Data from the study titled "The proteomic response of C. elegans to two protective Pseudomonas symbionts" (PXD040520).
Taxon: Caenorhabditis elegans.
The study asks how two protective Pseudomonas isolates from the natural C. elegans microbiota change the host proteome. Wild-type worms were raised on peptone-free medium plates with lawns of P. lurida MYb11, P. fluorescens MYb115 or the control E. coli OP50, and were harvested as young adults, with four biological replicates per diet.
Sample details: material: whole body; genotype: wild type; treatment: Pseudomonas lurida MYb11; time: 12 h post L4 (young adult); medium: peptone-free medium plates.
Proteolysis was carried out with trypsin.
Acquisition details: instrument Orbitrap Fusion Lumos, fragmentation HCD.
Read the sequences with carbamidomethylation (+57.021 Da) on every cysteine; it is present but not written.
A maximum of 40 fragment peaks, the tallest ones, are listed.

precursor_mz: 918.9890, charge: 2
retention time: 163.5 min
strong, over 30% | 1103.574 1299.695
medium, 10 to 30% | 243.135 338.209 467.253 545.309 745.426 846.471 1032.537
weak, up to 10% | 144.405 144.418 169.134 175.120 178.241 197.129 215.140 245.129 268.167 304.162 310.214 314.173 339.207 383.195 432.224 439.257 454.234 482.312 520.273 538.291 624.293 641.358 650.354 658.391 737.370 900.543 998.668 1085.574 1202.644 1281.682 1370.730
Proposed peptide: [-17.0265]-QLLEAPVADATSILQER
Estimated probability: 99%
Modified residues: cyclisation to pyroglutamate on the N-terminus
Formula: C80H133N21O28
Calculated mass: 1835.9629 Da
Precursor mass error: +0.3 ppm
Cleavages seen: 13 of 16
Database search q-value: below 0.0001
Source protein: Protein transport protein SEC23 (sec-23, Q9U2Z1)
Protein positions: 741-757
Species: Caenorhabditis elegans
Order not shown by the fragments: Q1-L3, D9-A10
Fragment assignments: 1299.695 y12 | 1103.574 y10 | 338.209 b3 | 1032.537 y9 | 243.135 int(LE) | 467.253 b4 | 745.426 y6 | 846.471 y7 | 545.309 y4 | 1370.730 y13 | 383.195 int(PVAD) | 314.173 int(LEA) | 538.291 b5 | 1202.644 y11 | 197.129 a2 | 432.224 y3 | 650.354 y12^2 | 454.234 int(PVADA) | 1281.682 y12-H2O | 268.167 int(APV) | 175.120 y1 | 310.214 a3 | 658.391 y5 | 304.162 y2 | 1085.574 y10-H2O | 439.257 a4 | 641.358 y5-NH3 | 520.273 b5-H2O | 339.207 int(APVA) | 215.140 int(LE-CO)